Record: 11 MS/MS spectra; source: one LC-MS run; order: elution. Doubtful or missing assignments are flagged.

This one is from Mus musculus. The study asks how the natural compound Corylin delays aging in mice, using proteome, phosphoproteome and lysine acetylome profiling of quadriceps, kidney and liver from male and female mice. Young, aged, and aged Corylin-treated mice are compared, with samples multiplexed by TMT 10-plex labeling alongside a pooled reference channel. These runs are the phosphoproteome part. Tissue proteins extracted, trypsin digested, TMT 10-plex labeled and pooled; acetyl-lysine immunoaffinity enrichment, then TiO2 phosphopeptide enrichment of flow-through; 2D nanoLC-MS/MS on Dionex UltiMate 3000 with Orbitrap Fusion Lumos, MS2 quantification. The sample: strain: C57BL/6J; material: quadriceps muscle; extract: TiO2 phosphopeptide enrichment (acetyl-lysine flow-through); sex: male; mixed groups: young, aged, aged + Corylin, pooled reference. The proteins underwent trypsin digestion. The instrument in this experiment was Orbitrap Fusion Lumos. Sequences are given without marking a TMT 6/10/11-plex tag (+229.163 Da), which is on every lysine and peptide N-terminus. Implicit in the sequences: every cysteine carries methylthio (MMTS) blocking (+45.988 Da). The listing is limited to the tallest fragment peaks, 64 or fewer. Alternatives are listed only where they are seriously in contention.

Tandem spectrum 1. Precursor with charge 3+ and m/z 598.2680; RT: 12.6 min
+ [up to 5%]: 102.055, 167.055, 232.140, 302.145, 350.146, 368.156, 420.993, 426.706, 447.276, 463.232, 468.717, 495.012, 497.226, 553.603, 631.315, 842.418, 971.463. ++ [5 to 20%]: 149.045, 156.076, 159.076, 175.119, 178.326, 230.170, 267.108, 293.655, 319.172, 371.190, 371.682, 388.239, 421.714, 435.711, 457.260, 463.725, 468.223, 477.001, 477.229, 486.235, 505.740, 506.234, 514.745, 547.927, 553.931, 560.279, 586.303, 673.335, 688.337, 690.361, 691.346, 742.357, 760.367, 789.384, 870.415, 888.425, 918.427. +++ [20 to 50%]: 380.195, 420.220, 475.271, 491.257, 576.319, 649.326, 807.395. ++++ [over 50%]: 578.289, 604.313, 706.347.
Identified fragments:
102.06: Imm-E
159.08: internal TG
175.12: y1
230.17: tag ion
232.14: y2
302.15: y3-NH3
319.17: y3
388.24: b2
420.22: y4
447.28: a3
457.26: b3-H2O
475.27: b3
491.26: y5
560.28: y6-H2O
576.32: a4
578.29: y6
586.30: b4-H2O
604.31: b4
631.32: y7-H2O
649.33: y7
673.34: b5-H2O
688.34: y8-H2O
691.35: b5
706.35: y8
760.37: b6-H3PO4
789.38: y9-H2O
807.40: y9
888.43: b7-H3PO4
918.43: y10-NH3
First choice: TGSESS(ph)QTGASATSGR
Assignment confidence: strong, 95%
Next best: TGSES(ph)SQTGASATSGR, very weak, 5%
The site of the modification is ambiguous.
Mods: phosphorylation on S6
Backbone bonds with an ion: 13 of 15
Observed mass: 1791.782 Da

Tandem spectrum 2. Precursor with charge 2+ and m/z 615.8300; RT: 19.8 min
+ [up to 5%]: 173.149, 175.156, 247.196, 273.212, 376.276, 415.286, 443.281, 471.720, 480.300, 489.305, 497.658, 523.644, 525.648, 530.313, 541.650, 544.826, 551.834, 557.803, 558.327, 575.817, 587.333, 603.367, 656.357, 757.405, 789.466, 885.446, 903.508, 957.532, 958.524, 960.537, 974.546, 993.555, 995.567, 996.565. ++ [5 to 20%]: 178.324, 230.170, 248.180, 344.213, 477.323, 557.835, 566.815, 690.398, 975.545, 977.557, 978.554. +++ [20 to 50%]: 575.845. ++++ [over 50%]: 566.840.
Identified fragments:
230.17: tag ion
344.21: b1
376.28: y1
415.29: a2
443.28: b2
477.32: y2
530.31: b3
566.84: p-H3PO4++
587.33: b4
603.37: y4-H3PO4
656.36: b5-H3PO4
690.40: y5-H3PO4
757.41: b6-H3PO4
789.47: y6-H3PO4
First choice: NVSGS(ph)TK
Assignment confidence: very strong, 98%
Mods: phosphorylation on S5
Backbone bonds with an ion: 6 of 6
Observed mass: 1229.645 Da

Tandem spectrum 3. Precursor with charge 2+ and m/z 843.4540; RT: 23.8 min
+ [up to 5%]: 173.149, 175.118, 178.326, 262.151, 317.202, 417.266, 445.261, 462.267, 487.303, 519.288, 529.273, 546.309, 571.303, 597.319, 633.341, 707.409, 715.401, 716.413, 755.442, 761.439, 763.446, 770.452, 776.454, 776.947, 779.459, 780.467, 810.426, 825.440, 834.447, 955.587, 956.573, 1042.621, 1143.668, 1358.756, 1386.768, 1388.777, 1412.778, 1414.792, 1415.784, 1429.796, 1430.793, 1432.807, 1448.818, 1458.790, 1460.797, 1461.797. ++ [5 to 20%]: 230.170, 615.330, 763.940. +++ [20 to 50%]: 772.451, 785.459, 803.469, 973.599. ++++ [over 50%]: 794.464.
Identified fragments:
175.12: y1
230.17: tag ion
262.15: y2
317.20: b1
417.27: a2
445.26: b2
462.27: y4
487.30: y7++
519.29: y5
546.31: b3
615.33: b4-H3PO4
707.41: b10-H3PO4++
794.46: p-H3PO4++
834.45: p-H2O++
955.59: y7-H2O
956.57: y7-NH3
973.60: y7
1042.62: y8-H3PO4
1143.67: y9-H3PO4
First choice: SQTS(ph)PKGSLSR
Assignment confidence: very strong, 99%
Mods: phosphorylation on S4
Backbone bonds with an ion: 8 of 10
Observed mass: 1684.893 Da

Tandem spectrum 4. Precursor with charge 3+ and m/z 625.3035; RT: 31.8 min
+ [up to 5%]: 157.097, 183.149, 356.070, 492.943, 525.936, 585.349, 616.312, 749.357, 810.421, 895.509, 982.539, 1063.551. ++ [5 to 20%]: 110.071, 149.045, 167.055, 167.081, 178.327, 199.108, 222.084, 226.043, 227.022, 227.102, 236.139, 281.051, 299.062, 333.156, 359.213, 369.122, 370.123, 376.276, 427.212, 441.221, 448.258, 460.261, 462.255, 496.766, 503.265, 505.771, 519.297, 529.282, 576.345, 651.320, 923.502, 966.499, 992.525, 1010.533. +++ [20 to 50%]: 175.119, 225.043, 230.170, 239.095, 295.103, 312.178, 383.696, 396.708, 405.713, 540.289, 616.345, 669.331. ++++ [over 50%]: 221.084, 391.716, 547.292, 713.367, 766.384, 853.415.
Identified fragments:
110.07: Imm-H
175.12: y1
199.11: internal PE-CO
227.10: internal PE
230.17: tag ion
312.18: y2
359.21: b1
383.70: y6++
427.21: y7++
441.22: y3
460.26: b2
519.30: a3
529.28: b3-H2O
540.29: y4
547.29: b3
651.32: y5-H2O
669.33: y5
713.37: b5-H3PO4
749.36: y6-NH3
766.38: y6
810.42: b6-H3PO4
853.42: y7
923.50: b7-H3PO4
966.50: y8
1010.53: b8-H3PO4
1063.55: y9
First choice: ETSPS(ph)PLSPEVEHR
Assignment confidence: strong, 95%
Mods: phosphorylation on S5
Backbone bonds with an ion: 12 of 13
Observed mass: 1872.889 Da

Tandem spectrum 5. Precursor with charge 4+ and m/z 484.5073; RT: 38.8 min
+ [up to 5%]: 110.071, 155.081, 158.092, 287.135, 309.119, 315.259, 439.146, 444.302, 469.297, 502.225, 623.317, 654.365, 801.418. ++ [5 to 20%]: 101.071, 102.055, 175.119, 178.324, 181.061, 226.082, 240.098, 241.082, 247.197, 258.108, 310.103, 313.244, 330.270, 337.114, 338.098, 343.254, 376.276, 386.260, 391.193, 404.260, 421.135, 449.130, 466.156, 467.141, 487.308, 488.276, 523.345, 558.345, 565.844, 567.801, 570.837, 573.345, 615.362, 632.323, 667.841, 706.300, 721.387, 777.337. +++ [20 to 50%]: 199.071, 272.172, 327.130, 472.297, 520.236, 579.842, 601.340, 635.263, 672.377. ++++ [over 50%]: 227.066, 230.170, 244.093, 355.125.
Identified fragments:
102.06: Imm-E
158.09: y1-NH3
175.12: y1
230.17: tag ion
258.11: internal AAD
287.14: y2-NH3
315.26: a1
343.25: b1
391.19: y3
444.30: a2
472.30: b2
502.23: y4-H2O
520.24: y4
558.35: internal AEK
567.80: y8++
570.84: b6-H2O++
573.35: a3
579.84: b6++
601.34: b3
615.36: b7++
623.32: y9-H2O++
632.32: y9++
635.26: y5
654.37: b4-H2O
667.84: y10++
672.38: b4
706.30: y6
777.34: y7
801.42: b5
First choice: LEEAEKAADESER
Assignment confidence: very strong, 99%
Mods: only the fixed ones
Backbone bonds with an ion: 11 of 12
Observed mass: 1934.000 Da

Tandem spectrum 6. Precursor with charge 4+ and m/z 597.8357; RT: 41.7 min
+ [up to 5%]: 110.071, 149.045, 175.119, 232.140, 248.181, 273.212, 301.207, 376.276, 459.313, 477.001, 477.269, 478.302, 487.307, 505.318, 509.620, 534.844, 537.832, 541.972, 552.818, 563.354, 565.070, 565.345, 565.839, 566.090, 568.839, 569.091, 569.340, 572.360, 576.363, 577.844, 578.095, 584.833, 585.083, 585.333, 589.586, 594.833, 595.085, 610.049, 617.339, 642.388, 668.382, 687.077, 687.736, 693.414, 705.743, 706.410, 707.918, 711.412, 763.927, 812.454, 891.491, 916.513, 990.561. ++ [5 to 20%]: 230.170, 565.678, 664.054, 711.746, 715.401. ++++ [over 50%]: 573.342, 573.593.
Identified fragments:
175.12: y1
230.17: tag ion
232.14: y2
273.21: a1
301.21: b1
478.30: b5++
534.84: b6++
563.35: b7++
573.34: p-H3PO4++++
573.59: p-H3PO4++++ isotope
642.39: b9++
668.38: y11-H3PO4++
First choice: APAKELGASVSKYS(ph)GR
Assignment confidence: very weak, 35%
Next best: APAKELGASVS(ph)KYSGR, very weak, 30%; APAKELGASVSKY(ph)SGR, very weak, 15%; APAKELGAS(ph)VSKYSGR, very weak, 5%
The site of the modification is ambiguous.
Observed mass: 2387.314 Da

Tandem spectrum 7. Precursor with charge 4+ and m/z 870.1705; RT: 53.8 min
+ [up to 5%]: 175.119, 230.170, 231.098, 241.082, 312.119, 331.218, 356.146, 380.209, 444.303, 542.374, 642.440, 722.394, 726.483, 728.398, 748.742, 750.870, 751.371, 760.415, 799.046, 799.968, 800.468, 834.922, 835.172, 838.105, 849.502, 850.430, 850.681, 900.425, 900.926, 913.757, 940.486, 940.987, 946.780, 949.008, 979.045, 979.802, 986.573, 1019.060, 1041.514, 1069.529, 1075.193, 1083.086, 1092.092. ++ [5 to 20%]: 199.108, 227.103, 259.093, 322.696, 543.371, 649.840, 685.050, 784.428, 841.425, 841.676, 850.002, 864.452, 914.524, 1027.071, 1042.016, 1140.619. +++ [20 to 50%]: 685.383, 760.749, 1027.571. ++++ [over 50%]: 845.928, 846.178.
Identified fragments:
175.12: y1
230.17: tag ion
322.70: y5++
331.22: b1
380.21: y6++
444.30: b2
543.37: b3
642.44: b4
649.84: y11-H3PO4++
750.87: y13-H3PO4++
751.37: y13-H3PO4++ isotope
900.43: y16-H3PO4++
900.93: y16-H3PO4++ isotope
940.49: b16++
940.99: b16++ isotope
986.57: b8
1041.51: b18++
1042.02: b18++ isotope
First choice: TLVVGSAESYTSRPSDSDVS(ph)LEEDREALR
Assignment confidence: strong, 90%
Mods: phosphorylation on S20
Backbone bonds with an ion: 10 of 28
Observed mass: 3476.653 Da

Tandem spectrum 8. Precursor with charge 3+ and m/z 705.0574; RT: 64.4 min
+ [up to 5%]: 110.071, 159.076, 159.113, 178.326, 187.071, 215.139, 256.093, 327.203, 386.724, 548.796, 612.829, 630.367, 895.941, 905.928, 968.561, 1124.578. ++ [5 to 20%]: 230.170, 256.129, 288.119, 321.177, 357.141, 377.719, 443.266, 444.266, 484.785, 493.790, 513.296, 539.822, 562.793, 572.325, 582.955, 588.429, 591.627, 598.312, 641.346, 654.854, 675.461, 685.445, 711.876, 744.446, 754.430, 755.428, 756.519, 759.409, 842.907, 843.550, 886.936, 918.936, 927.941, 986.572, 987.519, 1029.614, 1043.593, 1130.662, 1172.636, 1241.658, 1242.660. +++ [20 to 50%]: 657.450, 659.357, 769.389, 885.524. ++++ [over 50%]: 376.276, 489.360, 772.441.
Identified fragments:
159.08: internal TG
187.07: internal GE
215.14: internal LT
230.17: tag ion
288.12: internal TGE
376.28: y1
444.27: b2
489.36: y2
572.33: b3
588.43: y3
641.35: b4-H2O
657.45: y4-H3PO4
659.36: b4
744.45: a5
754.43: b5-H2O
755.43: y4
756.52: y5-H3PO4
772.44: b5
843.55: y6-H3PO4
885.52: b6
968.56: b7-H2O
986.57: b7
1029.61: y8-H3PO4
1043.59: b8
1130.66: y9-H3PO4
1172.64: b9
1241.66: b10-H2O
1242.66: b10-H2O isotope
First choice: VDQSILTGESVS(ph)VIK
Assignment confidence: very strong, 99%
Mods: phosphorylation on S12
Backbone bonds with an ion: 12 of 14
Observed mass: 2112.150 Da

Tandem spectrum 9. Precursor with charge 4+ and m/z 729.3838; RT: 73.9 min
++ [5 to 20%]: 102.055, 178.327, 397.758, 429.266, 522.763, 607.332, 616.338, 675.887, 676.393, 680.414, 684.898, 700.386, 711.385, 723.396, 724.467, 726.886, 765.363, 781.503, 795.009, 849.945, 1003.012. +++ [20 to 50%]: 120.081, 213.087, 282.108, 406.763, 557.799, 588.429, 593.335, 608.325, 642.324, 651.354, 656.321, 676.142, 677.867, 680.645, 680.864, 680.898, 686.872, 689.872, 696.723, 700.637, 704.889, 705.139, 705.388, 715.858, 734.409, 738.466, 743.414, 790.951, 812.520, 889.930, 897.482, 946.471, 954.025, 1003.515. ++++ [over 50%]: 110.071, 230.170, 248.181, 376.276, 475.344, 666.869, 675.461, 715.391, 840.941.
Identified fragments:
102.06: Imm-E
110.07: Imm-H
230.17: tag ion
376.28: y1
397.76: y5-H2O++
406.76: y5++
429.27: b2
475.34: y2
588.43: y3
675.46: y4
704.89: p-H3PO4++++
705.14: p-H3PO4++++ isotope
705.39: p-H3PO4++++ 2nd isotope
812.52: y5
889.93: b14-H3PO4++
946.47: b15-H3PO4++
1003.01: b16-H3PO4++
1003.52: b16-H3PO4++ isotope
First choice: AQS(ph)LLSTDREAS(ph)IDILHSIVK
Assignment confidence: very weak, 35%
Next best: AQS(ph)LLS(ph)TDREASIDILHSIVK, very weak, 30%; AQS(ph)LLST(ph)DREASIDILHSIVK, very weak, 20%; AQSLLS(ph)TDREAS(ph)IDILHSIVK, very weak, 5%
The site of the modification is ambiguous.
Observed mass: 2913.506 Da

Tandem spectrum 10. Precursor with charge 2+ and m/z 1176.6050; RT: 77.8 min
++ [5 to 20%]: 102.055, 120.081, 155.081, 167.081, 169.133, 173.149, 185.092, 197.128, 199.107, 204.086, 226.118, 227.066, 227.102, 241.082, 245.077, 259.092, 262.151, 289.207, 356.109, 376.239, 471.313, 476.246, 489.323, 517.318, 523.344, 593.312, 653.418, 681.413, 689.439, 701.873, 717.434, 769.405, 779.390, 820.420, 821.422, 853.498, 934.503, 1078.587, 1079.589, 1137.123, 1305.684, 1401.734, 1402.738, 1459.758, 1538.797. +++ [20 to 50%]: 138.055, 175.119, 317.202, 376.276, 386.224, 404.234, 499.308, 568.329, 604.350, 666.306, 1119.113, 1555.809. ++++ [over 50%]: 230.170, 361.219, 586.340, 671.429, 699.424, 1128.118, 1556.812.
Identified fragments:
102.06: Imm-E
120.08: Imm-F
175.12: y1
230.17: tag ion
262.15: y2
289.21: a1
317.20: b1
361.22: y3
376.24: a2
386.22: b2-H2O
404.23: b2
476.25: y4
489.32: a3
499.31: b3-H2O
517.32: b3
586.34: b4-H3PO4
666.31: b4-H2O
699.42: b5-H3PO4
769.41: y14-H2O++
779.39: b5-H2O
853.50: b7-H3PO4
1078.59: y9
1401.73: y12
1402.74: y12 isotope
1538.80: y14-NH3
1555.81: y14
First choice: SSIS(ph)IPGPPETLQIFDVSR
Assignment confidence: strong, 90%
Next best: SS(ph)ISIPGPPETLQIFDVSR, very weak, 10%
The site of the modification is ambiguous.
Mods: phosphorylation on S4
Backbone bonds with an ion: 10 of 18
Observed mass: 2351.195 Da

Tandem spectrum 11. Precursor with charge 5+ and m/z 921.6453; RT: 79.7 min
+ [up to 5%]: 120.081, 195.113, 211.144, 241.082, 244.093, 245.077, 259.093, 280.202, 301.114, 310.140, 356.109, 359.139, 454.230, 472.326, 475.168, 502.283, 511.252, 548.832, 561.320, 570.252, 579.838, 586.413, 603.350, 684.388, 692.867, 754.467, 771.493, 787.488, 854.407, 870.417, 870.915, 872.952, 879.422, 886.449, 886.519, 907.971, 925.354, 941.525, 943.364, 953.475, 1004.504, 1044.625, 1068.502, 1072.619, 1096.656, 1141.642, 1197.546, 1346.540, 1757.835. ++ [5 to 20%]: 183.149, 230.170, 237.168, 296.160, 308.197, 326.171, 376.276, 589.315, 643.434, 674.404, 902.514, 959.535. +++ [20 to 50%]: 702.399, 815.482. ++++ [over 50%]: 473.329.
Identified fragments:
183.15: internal PL-CO
195.11: internal PP
211.14: internal PL
230.17: tag ion
237.17: y2++
241.08: internal EE-H2O
244.09: internal QD
245.08: internal DE
259.09: internal EE
296.16: internal PPT
301.11: internal DQG
308.20: internal PPL
310.14: internal DPP
326.17: internal PLD
359.14: internal PM(ox)N
376.28: y1
454.23: internal PLDQ
473.33: y2
475.17: internal CPLD
502.28: b3
511.25: internal PLDQG
548.83: y8++
561.32: a4
586.41: y3
589.32: b4
603.35: internal PPLPPT
643.43: y4
674.40: a5
684.39: b5-H2O
702.40: b5
754.47: y5-NH3
771.49: y5
787.49: a6
815.48: b6
886.45: y14-NH3++
886.52: y6
902.51: b7
941.53: b8-H2O
959.54: b8
1044.63: a9
1072.62: b9
1096.66: y8
1141.64: b10-H3PO4
1757.84: b15-H3PO4
First choice: ASNSLISGLS(ph)QDEEDPPLPPTPM(ox)NSLVDECPLDQGLPK
Assignment confidence: strong, 90%
Mods: phosphorylation on S10 and oxidation on M23
Backbone bonds with an ion: 14 of 37
Observed mass: 4603.190 Da